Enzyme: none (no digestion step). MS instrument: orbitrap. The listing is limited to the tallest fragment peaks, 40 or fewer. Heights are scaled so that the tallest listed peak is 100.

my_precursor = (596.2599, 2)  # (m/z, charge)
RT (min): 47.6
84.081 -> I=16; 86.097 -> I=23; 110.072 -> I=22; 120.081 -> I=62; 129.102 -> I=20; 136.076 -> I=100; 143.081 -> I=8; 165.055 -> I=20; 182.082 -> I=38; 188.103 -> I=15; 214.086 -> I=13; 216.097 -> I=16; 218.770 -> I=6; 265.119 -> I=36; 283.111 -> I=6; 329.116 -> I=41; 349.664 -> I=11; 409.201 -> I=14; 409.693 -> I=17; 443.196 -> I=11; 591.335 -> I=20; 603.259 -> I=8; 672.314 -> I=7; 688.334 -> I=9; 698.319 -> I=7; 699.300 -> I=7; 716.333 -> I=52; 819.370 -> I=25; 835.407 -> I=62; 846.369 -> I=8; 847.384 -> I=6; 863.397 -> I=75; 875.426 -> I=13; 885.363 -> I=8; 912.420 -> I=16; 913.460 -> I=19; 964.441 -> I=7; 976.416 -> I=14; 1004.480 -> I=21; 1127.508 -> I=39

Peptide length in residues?
9 residues long.

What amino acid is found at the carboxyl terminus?
Y, that is, tyrosine.

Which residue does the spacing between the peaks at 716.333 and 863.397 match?
The spacing comes out at 147.064. That corresponds to phenylalanine (F), residue mass 147.068.

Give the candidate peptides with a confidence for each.
#1 NTERNTFM[+15.9949]Y - 99%

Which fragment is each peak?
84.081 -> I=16 ?; 86.097 -> I=23 ?; 110.072 -> I=22 ?; 120.081 -> I=62 F immonium; 129.102 -> I=20 ?; 136.076 -> I=100 Y immonium; 143.081 -> I=8 ?; 165.055 -> I=20 ?; 182.082 -> I=38 y1; 188.103 -> I=15 a2; 214.086 -> I=13 ?; 216.097 -> I=16 b2; 218.770 -> I=6 ?; 265.119 -> I=36 y2-CH4SO; 283.111 -> I=6 ?; 329.116 -> I=41 y2; 349.664 -> I=11 b6-H2O^2+; 409.201 -> I=14 ?; 409.693 -> I=17 ?; 443.196 -> I=11 ?; 591.335 -> I=20 ?; 603.259 -> I=8 ?; 672.314 -> I=7 ?; 688.334 -> I=9 a6; 698.319 -> I=7 b6-H2O; 699.300 -> I=7 b6-NH3; 716.333 -> I=52 b6; 819.370 -> I=25 ?; 835.407 -> I=62 a7; 846.369 -> I=8 b7-NH3; 847.384 -> I=6 y6; 863.397 -> I=75 b7; 875.426 -> I=13 ?; 885.363 -> I=8 ?; 912.420 -> I=16 y7-CH4SO; 913.460 -> I=19 ?; 964.441 -> I=7 ?; 976.416 -> I=14 y7; 1004.480 -> I=21 ?; 1127.508 -> I=39 ?

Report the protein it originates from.
Usherin (USH2A, O75445), residues 4217 to 4225.

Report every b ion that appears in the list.
b2, b6 and b7.